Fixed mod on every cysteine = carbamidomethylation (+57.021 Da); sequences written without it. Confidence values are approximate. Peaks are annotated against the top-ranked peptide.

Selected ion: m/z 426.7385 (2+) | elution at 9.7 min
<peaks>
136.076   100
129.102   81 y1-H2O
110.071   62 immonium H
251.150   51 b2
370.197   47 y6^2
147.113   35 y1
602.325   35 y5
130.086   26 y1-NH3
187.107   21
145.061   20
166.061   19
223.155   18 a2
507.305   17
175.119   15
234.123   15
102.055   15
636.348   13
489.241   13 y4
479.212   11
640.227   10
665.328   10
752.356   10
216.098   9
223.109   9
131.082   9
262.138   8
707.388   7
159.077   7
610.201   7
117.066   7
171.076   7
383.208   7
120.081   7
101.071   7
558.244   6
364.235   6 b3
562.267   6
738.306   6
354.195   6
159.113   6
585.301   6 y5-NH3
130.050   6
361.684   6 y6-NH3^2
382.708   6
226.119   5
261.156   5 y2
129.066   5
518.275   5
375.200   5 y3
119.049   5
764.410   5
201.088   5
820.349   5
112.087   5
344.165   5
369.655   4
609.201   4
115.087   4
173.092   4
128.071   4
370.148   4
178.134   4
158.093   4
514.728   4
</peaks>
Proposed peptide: LHINNNK
Confidence: likely
Competing matches: LHLNNNK [unlikely]

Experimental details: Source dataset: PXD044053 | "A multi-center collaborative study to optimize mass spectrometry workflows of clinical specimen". The specimen is from Homo sapiens. Peptides were produced with trypsin as the protease. Fragmentation technique: HCD.